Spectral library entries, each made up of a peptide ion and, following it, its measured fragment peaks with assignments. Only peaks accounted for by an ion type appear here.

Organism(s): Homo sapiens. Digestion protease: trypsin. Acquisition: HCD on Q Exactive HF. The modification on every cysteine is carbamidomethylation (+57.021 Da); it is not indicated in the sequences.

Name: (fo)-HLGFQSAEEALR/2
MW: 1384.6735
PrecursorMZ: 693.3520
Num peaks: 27
101.07 10 Imm-Q
102.06 11 Imm-E
110.07 46 Imm-H
120.08 24 Imm-F
138.07 7 a1+
143.12 15 int(LG-CO)
166.06 100 b1+
171.11 9 int(LG)
175.12 37 y1+
251.15 28 a2+
279.15 33 b2+
318.16 7 b3-H2O+
336.17 38 b3+
359.24 8 y3+
455.24 15 a4+
483.23 9 b4+
488.29 9 y4+
611.29 10 b5+
617.32 8 y5+
684.34 44 parent-H2O++
688.36 13 y6+
775.40 33 y7+
886.44 11 y8-NH3+
903.46 30 y8+
1050.52 20 y9+
1107.55 69 y10+
1220.65 14 y11+
Confidence: highly likely, 90%

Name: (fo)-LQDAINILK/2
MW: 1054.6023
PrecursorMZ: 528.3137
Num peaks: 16
84.05 12 Imm-Q-NH3
84.08 9 Imm-K-NH3
86.10 100 Imm-L/I
101.07 16 Imm-Q
114.09 15 a1+
129.10 7 y1-H2O+
130.09 9 y1-NH3+
142.09 9 b1+
147.11 18 y1+
260.20 10 y2+
270.15 13 b2+
385.17 17 b3+
456.21 9 b4+
487.33 8 y4+
600.40 8 y5+
671.44 8 y6+
Confidence: highly likely, 90%